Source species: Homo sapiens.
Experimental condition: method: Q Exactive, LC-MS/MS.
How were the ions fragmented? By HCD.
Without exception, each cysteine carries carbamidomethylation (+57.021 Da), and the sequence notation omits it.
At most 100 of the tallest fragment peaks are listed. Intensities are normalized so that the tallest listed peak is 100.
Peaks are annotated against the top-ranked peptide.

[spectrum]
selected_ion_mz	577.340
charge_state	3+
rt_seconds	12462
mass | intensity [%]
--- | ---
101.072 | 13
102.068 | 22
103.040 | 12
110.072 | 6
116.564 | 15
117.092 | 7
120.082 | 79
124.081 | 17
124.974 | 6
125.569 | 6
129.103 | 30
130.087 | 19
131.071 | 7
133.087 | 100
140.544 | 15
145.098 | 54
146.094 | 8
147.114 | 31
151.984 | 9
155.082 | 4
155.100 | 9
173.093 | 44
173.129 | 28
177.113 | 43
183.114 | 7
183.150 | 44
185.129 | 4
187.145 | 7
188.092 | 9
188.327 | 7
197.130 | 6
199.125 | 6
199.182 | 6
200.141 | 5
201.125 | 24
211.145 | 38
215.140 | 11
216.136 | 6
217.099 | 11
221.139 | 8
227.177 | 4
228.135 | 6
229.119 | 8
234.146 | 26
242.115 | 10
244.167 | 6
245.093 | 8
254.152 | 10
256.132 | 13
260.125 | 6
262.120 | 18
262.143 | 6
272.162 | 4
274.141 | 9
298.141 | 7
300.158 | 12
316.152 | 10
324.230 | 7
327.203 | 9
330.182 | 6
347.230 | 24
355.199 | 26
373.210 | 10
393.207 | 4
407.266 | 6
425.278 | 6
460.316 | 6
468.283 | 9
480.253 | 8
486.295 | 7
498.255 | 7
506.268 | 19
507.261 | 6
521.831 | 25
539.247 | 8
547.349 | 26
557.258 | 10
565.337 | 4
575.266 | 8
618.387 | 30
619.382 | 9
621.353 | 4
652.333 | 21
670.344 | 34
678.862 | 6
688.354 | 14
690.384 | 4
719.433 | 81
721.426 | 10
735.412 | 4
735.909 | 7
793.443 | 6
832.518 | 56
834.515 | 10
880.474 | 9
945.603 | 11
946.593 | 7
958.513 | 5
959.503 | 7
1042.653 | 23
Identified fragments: 147.11 [y1 +K]; 234.15 [y2 +S]; 347.23 [y3 +L]; 460.32 [y4 +I]; 547.35 [y5 +S]; 618.39 [y6 +A]; 719.43 [y7 +T]; 832.52 [y8 +I]; 945.60 [y9 +L]; 1042.65 [y10 +P]; 521.83 [y10++]; 486.30 [y14+++]; 173.09 [b2 +TA]; 274.14 [b3 +T]; 373.21 [b4 +V]; 575.27 [b6 +DS]; 688.35 [b7 +L]; 129.10 [y1-H2O]; 130.09 [y1-NH3]; 216.14 [y2-H2O]; 155.08 [b2-H2O]; 256.13 [b3-H2O]; 355.20 [b4-H2O]; 557.26 [b6-H2O]; 670.34 [b7-H2O]; 880.47 [b9-H2O]; 145.10 [a2]; 242.12 [int. TAS-H2O]; 254.15 [int. ATV-H2O]; 260.13 [int. TAS]; 272.16 [int. ATV]; 298.14 [int. TVD-H2O]; 316.15 [int. TVD]; 324.23 [int. LPL]; 425.28 [int. PLIT]
Best candidate: TATVDSLPLITASILSK
How sure: 99%
Molecular formula: C77H136N18O26
Calculated monoisotopic mass: 1728.9873 Da
Bond coverage: 14 of 16
Protein: Thymidine phosphorylase (TYMP, P19971)
Precursor neutral mass: 1728.998 Da
Residues whose order the peaks leave open: T1-A2, D5-S6